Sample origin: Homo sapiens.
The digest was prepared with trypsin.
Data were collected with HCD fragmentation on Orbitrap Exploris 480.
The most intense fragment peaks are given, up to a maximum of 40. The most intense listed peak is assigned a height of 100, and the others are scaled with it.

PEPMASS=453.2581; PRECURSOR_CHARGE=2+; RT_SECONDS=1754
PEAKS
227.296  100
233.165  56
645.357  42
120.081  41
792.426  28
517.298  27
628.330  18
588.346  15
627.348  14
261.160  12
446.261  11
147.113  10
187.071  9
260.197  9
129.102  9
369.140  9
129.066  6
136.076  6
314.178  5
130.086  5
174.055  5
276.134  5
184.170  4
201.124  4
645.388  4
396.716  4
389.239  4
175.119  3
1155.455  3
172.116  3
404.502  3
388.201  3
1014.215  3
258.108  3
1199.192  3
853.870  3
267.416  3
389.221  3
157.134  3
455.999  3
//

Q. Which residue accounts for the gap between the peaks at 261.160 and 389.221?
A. A difference of 128.061 is observed; it matches glutamine (Q), residue mass 128.059.

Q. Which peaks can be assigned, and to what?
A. 147.113 is y1 +K | 260.197 is y2 +L | 389.239 is y3 +E | 446.261 is y4 +G | 517.298 is y5 +A | 645.357 is y6 +Q | 792.426 is y7 +F | 396.716 is y7^2 | 261.160 is b2 +LF | 389.221 is b3 +Q | 129.102 is y1-18 | 130.086 is y1-17 | 627.348 is y6-18 | 628.330 is y6-17 | 314.178 is y6-18^2 | 388.201 is y7-17^2 | 233.165 is a2 | 129.066 is AG internal | 187.071 is GE internal | 258.108 is AGE internal | 276.134 is FQ internal | 120.081 is imm(F)

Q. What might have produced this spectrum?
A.
* LFQAGELK (confidence 99%)

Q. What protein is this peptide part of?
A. Annexin A5 (ANXA5, P08758), residues 179 to 186.

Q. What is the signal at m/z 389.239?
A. m/z 389.239, ion y3, the last 3 residues (ELK), charge 1+.

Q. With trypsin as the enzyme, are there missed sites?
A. Count: 0.

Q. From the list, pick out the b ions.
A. b2 and b3.